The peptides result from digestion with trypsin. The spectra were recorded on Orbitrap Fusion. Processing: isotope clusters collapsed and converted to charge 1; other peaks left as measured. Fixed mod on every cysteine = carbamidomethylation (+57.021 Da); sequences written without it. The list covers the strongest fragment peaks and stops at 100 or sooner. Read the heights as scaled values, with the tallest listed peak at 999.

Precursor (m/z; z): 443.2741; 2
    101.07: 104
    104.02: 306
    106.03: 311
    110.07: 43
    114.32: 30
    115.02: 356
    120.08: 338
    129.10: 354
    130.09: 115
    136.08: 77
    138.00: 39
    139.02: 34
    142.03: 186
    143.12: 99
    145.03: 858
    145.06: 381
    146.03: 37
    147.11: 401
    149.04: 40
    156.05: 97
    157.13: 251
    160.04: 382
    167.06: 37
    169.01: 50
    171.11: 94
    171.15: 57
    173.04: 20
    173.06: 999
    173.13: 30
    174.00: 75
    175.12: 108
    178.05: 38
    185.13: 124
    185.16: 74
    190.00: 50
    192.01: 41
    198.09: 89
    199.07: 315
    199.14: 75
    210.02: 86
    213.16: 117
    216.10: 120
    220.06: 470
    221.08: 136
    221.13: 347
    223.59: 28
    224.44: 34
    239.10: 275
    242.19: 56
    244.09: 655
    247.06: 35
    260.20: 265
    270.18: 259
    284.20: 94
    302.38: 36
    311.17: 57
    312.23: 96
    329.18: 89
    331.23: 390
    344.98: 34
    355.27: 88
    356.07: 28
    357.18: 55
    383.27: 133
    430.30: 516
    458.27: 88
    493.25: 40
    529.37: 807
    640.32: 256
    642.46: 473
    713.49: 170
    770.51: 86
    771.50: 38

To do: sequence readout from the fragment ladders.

Charge 2+ and m/z 443.2741 put the neutral mass of the precursor at 884.534 Da.

y series, C-terminal end first, starting from the mass of water plus a proton (19.018):
y1 147.11: +128.09 = K
y2 260.20: +113.09 = L/I
y3 331.23: +71.03 = A
y4 430.30: +99.07 = V
y5 529.37: +99.07 = V
y6 642.46: +113.09 = L/I
y7 713.49: +71.03 = A
y8 770.51: +57.02 = G
Going from the last y ion to the whole peptide (MH+): 115.03 = a gap consistent with D

Start at 1.007 (a proton) and follow the b series from the N-terminus:
b2 173.06: +172.05 = perhaps D + G (order unknown)
b3 244.09: +71.03 = A
b4 357.18: +113.09 = L/I

These steps get as far as {115.03}GALVVALK, leaving the gaps open. Each L may be isoleucine.

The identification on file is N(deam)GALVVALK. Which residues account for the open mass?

Gap 115.03 -> N(deam) (115.027)
The whole peptide comes to 884.533 Da, against 884.534 measured.

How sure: firm
Fragment assignments:
y1+: 147.11
y2+: 260.20
y3+: 331.23
y4+: 430.30
y5+: 529.37
y6+: 642.46
y7+: 713.49
y8+: 770.51
b2+: 173.06
b3+: 244.09
b4+: 357.18
y1-H2O+: 129.10
y1-NH3+: 130.09
y2-H2O+: 242.19
a2+: 145.06
a3+: 216.10
a4+: 329.18
internal VA-CO: 143.12
internal AL-CO: 157.13
internal VA: 171.11
internal VV-CO: 171.15
internal AL: 185.13
internal LV-CO: 185.16
internal VV: 199.14
internal LV: 213.16
internal VVA: 270.18
internal ALV: 284.20
internal LVV: 312.23
internal ALVV: 383.27